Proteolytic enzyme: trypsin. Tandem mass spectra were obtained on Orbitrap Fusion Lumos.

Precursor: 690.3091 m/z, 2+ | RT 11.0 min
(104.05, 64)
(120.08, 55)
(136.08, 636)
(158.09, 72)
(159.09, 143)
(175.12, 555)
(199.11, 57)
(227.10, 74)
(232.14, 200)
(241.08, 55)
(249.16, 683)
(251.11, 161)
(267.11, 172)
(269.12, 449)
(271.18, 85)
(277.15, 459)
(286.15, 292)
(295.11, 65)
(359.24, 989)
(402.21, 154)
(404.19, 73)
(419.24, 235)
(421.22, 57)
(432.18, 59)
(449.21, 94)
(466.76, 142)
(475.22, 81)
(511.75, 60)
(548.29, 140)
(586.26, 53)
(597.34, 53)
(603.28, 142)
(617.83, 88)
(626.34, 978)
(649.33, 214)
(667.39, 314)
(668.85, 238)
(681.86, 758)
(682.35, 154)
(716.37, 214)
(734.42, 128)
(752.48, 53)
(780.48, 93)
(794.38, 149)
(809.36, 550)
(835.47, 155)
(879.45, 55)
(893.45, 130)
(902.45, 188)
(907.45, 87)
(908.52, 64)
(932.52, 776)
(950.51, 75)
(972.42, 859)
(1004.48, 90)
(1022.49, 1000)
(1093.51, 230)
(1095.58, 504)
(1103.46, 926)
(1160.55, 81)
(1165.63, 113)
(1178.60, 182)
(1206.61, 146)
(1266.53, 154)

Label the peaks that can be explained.
175.12 [y1+] | 419.24 [y3+] | 649.33 [y5+] | 809.36 [y6+] | 972.42 [y7+] | 1103.46 [y8+] | 1266.53 [y9+] | 277.15 [b2+] | 158.09 [y1-NH3+] | 402.21 [y3-NH3+] | 249.16 [a2+] | 475.22 [int(TEPF)] | 104.05 [immonium M] | 120.08 [immonium F] | 136.08 [immonium Y]

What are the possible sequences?
LYMYC[Carbamidomethyl]TEPFR
Certainty: 99%

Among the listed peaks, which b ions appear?
b2.

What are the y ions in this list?
y1, y3, y5, y6, y7, y8 and y9.